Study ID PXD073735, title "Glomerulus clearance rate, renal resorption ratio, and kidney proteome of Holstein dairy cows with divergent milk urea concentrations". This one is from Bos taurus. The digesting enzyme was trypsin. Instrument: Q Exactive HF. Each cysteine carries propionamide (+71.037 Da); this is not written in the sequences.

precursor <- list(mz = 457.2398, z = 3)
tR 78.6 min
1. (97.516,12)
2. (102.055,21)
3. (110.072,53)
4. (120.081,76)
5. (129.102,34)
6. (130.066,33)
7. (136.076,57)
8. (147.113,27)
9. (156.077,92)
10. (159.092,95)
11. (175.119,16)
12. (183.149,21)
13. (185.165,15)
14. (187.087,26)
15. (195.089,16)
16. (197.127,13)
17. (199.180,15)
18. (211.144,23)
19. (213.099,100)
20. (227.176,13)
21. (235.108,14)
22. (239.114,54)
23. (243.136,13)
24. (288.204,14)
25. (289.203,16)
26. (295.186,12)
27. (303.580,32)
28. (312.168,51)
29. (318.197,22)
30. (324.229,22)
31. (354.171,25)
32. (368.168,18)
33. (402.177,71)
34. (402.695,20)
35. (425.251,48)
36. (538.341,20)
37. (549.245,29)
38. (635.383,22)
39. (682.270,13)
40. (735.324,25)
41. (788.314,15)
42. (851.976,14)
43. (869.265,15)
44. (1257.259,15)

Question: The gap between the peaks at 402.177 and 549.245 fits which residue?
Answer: For a gap of 147.068, the match is phenylalanine (F), with residue mass 147.068.

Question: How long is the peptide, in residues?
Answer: Residues: 11.

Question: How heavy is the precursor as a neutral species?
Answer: M = (m/z − 1.00728) × 3 = 1368.698 Da.

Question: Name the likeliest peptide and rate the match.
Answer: THYFWPLLVGH
Confidence: very strong

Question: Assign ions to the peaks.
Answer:
156.08	y1
213.10	y2
312.17	y3
425.25	y4
538.34	y5
635.38	y6
318.20	y6++
239.11	b2
402.18	b3
549.25	b4
735.32	b5
368.17	b5++
195.09	y2-H2O
183.15	int PL-CO
199.18	int LL-CO
211.14	int PL
227.18	int LL
324.23	int PLL
110.07	imm(H)
120.08	imm(F)
136.08	imm(Y)
159.09	imm(W)

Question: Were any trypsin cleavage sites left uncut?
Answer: The peptide contains none.

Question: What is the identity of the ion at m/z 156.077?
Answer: The ion y1 gives the peak at m/z 156.077; it corresponds to the last residue (H), charge 1+.